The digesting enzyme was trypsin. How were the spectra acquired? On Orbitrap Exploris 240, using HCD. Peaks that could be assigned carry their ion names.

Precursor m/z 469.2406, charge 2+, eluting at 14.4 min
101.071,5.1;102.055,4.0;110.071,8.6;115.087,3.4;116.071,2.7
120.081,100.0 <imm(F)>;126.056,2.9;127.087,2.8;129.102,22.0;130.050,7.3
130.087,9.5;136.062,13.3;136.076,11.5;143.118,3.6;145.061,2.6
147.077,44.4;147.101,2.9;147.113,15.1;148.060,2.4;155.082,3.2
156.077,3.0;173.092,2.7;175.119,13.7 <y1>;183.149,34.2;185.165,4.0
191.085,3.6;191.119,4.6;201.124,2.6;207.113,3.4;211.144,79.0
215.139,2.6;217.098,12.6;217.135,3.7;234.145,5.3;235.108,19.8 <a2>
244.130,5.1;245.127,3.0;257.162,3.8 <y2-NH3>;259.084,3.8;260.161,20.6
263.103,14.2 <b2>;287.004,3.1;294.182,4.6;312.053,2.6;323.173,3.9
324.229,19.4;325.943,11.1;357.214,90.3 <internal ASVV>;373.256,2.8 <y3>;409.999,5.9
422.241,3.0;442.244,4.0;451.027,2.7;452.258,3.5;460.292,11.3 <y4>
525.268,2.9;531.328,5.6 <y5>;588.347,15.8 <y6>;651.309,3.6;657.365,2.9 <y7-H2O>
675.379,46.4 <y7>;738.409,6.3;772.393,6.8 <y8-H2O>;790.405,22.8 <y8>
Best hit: FDSGASVVR (prob. 99%)
PTMs: none
Elemental formula: C40H64N12O14
Precursor mass error: +0.2 ppm
Matched intensity: 45%
Bonds covered: 7 of 8
Precursor neutral mass: 936.467 Da
Order not fixed by the main ion series: none